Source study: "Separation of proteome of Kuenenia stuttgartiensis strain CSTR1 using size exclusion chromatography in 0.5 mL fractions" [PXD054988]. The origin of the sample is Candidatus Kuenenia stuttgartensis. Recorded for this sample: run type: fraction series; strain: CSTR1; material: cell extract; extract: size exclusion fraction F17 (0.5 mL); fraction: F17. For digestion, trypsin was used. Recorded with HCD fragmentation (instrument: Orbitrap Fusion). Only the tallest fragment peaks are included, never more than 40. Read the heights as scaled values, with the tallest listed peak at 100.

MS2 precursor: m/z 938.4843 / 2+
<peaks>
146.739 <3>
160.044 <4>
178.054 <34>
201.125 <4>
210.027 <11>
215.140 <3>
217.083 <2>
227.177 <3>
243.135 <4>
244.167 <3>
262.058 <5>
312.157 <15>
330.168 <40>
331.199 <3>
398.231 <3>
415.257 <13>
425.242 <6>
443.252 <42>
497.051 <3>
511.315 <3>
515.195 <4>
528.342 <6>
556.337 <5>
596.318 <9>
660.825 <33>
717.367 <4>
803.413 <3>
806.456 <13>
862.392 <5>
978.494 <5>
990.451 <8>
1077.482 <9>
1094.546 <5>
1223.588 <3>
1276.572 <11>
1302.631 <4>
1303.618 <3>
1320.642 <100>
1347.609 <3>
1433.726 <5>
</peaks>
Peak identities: y2 +PK = 244.17, y3 +S = 331.20, y5 +HQ = 596.32, y7 +PI = 806.46, y9 +C[+57.0215]Q = 1094.55, y10 +E = 1223.59, y11 +P = 1320.64, y11^2+ = 660.83, y12 +I = 1433.73, y12^2+ = 717.37, b2 +IS = 201.13, b3 +E = 330.17, b4 +L = 443.25, b5 +I = 556.34, y11-18 = 1302.63, y11-17 = 1303.62, b3-18 = 312.16, b4-18 = 425.24, a4 = 415.26, a5 = 528.34, internal EL-28 = 215.14, internal SE = 217.08, internal LI = 227.18, internal EL = 243.14, internal PEC[+57.0215]Q = 515.20
Proposed sequence: ISELIPEC[+57.0215]QPIHQSPK (99%)
Modified residues: carbamidomethylation on C8 | Elemental formula: C82H134N22O26S | Calculated monoisotopic mass: 1874.9560 Da | Matched intensity: 75% | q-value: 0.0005 | Source protein: Exported protein (KsCSTR_21230, Q1Q303) | Protein's organism: Kuenenia stuttgartiensis | Residues the ladder does not order: I1-S2, C8-Q9, P10-I11, H12-Q13, P15-K16